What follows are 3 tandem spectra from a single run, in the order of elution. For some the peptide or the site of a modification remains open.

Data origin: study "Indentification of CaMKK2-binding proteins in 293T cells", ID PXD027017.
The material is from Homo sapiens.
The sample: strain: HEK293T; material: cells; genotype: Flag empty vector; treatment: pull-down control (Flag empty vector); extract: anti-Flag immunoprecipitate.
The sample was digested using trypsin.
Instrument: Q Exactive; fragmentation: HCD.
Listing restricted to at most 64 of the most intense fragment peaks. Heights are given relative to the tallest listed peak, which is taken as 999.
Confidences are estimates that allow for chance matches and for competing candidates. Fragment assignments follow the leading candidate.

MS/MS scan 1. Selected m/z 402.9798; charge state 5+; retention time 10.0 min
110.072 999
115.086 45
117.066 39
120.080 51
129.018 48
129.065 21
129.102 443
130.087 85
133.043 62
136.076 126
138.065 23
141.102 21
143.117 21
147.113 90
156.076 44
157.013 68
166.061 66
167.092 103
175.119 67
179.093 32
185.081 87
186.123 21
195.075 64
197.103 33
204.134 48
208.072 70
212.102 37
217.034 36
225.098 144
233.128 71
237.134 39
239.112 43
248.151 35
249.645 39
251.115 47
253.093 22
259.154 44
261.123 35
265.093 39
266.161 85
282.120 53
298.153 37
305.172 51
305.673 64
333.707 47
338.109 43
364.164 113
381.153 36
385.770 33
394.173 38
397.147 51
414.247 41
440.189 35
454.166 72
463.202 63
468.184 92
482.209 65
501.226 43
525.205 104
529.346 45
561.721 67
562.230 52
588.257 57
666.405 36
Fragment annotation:
147.113,y1 +K
204.134,y2 +G
364.164,y3 +C[+57.0215]
501.226,y4 +H
251.115,y4(2+)
588.257,y5 +S
561.721,y9(2+)
463.202,y11(3+) +HK
282.120,b2 +[+57.0215]-SH
397.147,b3 +D
454.166,b4 +G
525.205,b5 +A
129.102,y1-H2O
130.087,y1-NH3
186.123,y2-H2O
117.066,a1
129.065,int GA
197.103,int SH-CO
225.098,int SH
233.128,int PY-CO
237.134,int VH
253.093,int HD
261.123,int PY
266.161,int HK
381.153,int HDGA
110.072,Imm-H
133.043,Imm-C(cam)
136.076,Imm-Y
Best hit: [+57.0215]-SHDGAVHKPYNC[+57.0215]SHC[+57.0215]GK - less likely, 30%; SHD[+57.0215]GAVHKPYNC[+57.0215]SHC[+57.0215]GK - less likely, 25%; SHDGAVH[+57.0215]KPYNC[+57.0215]SHC[+57.0215]GK - less likely, 5%; SH[+57.0215]DGAVHKPYNC[+57.0215]SHC[+57.0215]GK - less likely, 5%; none of these - less likely, 35%
Neutral mass: 2009.863 Da

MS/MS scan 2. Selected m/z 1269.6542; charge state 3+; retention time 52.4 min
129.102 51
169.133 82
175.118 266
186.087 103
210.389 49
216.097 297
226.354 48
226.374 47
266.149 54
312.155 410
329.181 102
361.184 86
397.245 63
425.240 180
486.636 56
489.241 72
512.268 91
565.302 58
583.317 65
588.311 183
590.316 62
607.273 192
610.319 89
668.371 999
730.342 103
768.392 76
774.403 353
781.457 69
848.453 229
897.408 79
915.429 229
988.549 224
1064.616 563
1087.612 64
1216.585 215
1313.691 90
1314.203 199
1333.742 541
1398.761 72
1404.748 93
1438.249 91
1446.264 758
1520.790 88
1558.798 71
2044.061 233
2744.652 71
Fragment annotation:
175.118,y1 +R
668.371,y6
781.457,y7 +I
1064.616,y10 +PSV
1333.742,y13 +PTA
2044.061,y20
1313.691,y25(2+)
1446.264,y28(2+) +PPA
186.087,b2 +GQ
610.319,b6
768.392,b8 +SA
915.429,b9 +M[+15.9949]
897.408,b9-H2O
216.097,int SQ
266.149,int PPA
312.155,int PVD
397.245,int PSVI
425.240,int PVDL
512.268,int PVDLS
607.273,int PPAPED
1314.203,y25(2+) 13C
Best hit: GQPVDLSAM[+15.9949]PPAPEDLKPQQASQAPTAPSVIPPAVER selected as M+1 - highly likely, 90%
Mods: oxidation on M9
Chemical formula: C166H269N45O55S
Intensity explained: 68%
Species: Homo sapiens
Neutral mass: 3805.941 Da (M+1 peak)
Residues the ladder does not order: G1-Q2, P3-L6, S7-A8, P10-A12, P13-K17, P18-A24, P25-A27, P28-V30, P32-E36

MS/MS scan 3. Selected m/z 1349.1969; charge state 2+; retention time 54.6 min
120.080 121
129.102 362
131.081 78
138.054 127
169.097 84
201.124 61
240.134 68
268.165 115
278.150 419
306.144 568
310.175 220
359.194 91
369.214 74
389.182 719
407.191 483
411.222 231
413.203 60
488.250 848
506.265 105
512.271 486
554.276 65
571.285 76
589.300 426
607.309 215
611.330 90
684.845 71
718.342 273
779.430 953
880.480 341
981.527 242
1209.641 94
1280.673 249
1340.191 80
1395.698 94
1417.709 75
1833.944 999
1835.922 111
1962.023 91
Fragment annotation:
310.175,y2 +YK
411.222,y3 +T
512.271,y4 +T
611.330,y5 +V
779.430,y7 +PA
880.480,y8 +T
1209.641,y11 +SEL
1280.673,y12 +A
1395.698,y13 +D
1833.944,y17
1962.023,y18 +K
981.527,y18(2+)
306.144,b2 +[+57.0215]-TF
407.191,b3 +T
506.265,b4 +V
607.309,b5 +T
1417.709,b12
129.102,y1-H2O
389.182,b3-H2O
488.250,b4-H2O
589.300,b5-H2O
718.342,b6-H2O
131.081,a1
278.150,a2
1340.191,p-H2O(2+)
169.097,int PA
201.124,int TV
268.165,int PAV
359.194,int TEK
369.214,int TPAV
120.080,Imm-F
Best hit: [+57.0215]-TFTVTEKPEVIDASELTPAVTTYK - more likely than not, 75%; none of these - less likely, 25%
Neutral mass: 2696.379 Da